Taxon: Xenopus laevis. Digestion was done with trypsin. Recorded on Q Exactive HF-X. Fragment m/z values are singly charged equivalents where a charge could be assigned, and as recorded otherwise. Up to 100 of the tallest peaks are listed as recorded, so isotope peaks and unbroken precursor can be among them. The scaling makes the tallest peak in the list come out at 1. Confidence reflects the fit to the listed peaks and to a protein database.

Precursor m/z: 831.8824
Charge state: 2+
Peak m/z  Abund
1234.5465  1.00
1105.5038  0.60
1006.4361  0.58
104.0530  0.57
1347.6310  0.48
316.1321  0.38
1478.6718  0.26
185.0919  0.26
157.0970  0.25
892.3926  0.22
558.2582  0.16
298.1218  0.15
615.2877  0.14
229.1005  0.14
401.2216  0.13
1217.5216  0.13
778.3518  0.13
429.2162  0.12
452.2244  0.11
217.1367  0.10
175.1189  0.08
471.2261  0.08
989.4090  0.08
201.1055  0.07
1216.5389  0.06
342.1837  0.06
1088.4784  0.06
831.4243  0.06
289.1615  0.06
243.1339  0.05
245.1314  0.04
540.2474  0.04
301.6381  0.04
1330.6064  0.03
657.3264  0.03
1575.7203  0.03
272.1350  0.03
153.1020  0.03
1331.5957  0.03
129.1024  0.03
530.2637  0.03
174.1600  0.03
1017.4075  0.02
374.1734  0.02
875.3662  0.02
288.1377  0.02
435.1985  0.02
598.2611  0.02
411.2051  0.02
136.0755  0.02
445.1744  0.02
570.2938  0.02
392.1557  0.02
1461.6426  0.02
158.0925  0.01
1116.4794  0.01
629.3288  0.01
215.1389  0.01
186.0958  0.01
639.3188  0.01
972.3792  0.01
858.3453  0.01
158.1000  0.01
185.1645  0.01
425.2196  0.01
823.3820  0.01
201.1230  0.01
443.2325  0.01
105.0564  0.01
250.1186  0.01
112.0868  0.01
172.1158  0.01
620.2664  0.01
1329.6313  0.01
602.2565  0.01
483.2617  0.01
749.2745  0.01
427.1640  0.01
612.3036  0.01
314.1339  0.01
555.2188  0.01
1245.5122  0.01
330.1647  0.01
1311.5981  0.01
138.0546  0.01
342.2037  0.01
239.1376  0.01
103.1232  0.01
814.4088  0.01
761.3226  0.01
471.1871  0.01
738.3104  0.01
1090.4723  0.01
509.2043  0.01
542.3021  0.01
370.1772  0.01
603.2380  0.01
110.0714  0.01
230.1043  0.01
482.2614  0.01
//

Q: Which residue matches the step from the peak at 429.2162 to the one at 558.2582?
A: Observed 129.0420, residue mass 129.0426, matched to glutamate (E).

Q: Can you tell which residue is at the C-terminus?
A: Arginine [R].

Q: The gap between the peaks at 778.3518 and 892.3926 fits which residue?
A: The two peaks differ by 114.0408; this matches asparagine (N), residue mass 114.0429.

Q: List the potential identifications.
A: SPMIEVNNYYYNR
Estimated probability: 0.99

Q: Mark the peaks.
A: 175.1189 (y(1)+), 289.1615 (y(2)+), 452.2244 (y(3)+), 615.2877 (y(4)+), 778.3518 (y(5)+), 892.3926 (y(6)+), 1006.4361 (y(7)+), 1105.5038 (y(8)+), 1234.5465 (y(9)+), 1347.6310 (y(10)+), 1478.6718 (y(11)+), 1575.7203 (y(12)+), 185.0919 (b(2)+), 316.1321 (b(3)+), 429.2162 (b(4)+), 558.2582 (b(5)+), 657.3264 (b(6)+), 158.0925 (y(1)-NH3+), 272.1350 (y(2)-NH3+), 435.1985 (y(3)-NH3+), 598.2611 (y(4)-NH3+), 761.3226 (y(5)-NH3+), 875.3662 (y(6)-NH3+), 989.4090 (y(7)-NH3+), 1088.4784 (y(8)-NH3+), 1216.5389 (y(9)-H2O+), 1217.5216 (y(9)-NH3+), 1329.6313 (y(10)-H2O+), 1330.6064 (y(10)-NH3+), 1461.6426 (y(11)-NH3+), 298.1218 (b(3)-H2O+), 411.2051 (b(4)-H2O+), 540.2474 (b(5)-H2O+), 639.3188 (b(6)-H2O+), 157.0970 (a(2)+), 288.1377 (a(3)+), 401.2216 (a(4)+), 530.2637 (a(5)+), 629.3288 (a(6)+), 201.1055 (internal PM-CO), 215.1389 (internal IE-CO), 217.1367 (internal MI-CO), 229.1005 (internal PM), 243.1339 (internal IE), 245.1314 (internal MI), 342.1837 (internal PMI), 342.2037 (internal IEV), 374.1734 (internal MIE), 392.1557 (internal NNY), 471.2261 (internal PMIE), 555.2188 (internal NNYY), 570.2938 (internal PMIEV), 104.0530 (M immonium), 112.0868 (R-NH3 immonium), 136.0755 (Y immonium), 105.0564 (M immonium iso1), 158.1000 (a(2)+ iso1), 186.0958 (b(2)+ iso1), 230.1043 (internal PM iso1)

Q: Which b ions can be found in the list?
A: b2, b3, b4, b5 and b6.

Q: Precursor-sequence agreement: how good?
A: Calc. m/z 831.8827, error -0.3 ppm.

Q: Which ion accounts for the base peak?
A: The signal at m/z 1234.5465 is annotated y(9)+: the last 9 residues (EVNNYYYNR), charge 1+.

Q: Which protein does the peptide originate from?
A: IZUMO1 receptor, JUNO L homeolog precursor (izumo1r.L, Q6GPF7), residues 61 to 73; number of other genes with the same peptide: 2.